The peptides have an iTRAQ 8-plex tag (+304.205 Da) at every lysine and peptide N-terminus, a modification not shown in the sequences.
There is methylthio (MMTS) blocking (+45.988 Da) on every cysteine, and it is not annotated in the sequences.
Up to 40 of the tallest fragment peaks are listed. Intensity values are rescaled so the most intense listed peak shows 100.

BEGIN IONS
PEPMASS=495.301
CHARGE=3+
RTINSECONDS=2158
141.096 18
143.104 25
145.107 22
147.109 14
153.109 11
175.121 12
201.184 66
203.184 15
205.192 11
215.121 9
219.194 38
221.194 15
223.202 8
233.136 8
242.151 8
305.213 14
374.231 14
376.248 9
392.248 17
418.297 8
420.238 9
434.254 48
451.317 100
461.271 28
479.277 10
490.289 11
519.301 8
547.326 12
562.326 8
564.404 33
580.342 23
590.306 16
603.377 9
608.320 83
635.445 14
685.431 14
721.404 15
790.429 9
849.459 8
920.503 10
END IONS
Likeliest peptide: SSELQAIK, 99%
Monoisotopic mass: 1482.8867 Da
Share of listed intensity explained: 44%
Bond coverage: 7 of 7
Source protein: RNA-binding protein Raly (RALY, Q9UKM9)
Organism: Homo sapiens
Neutral mass: 1482.881 Da
Order not shown by the fragments: none
Matched peaks:
internal LQ	242.151
whole tag	305.213
b1	392.248
y1	451.317
b2-H2O	461.271
b2	479.277
y2	564.404
b3-H2O	590.306
b3	608.320
y3	635.445
b4	721.404
b5	849.459
b6	920.503

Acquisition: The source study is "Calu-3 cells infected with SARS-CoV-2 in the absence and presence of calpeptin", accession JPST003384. The sample was sourced from Homo sapiens. The sample: strain: Calu-3; material: cells. Peptides were produced with trypsin as the protease. Spectra from TripleTOF 5600.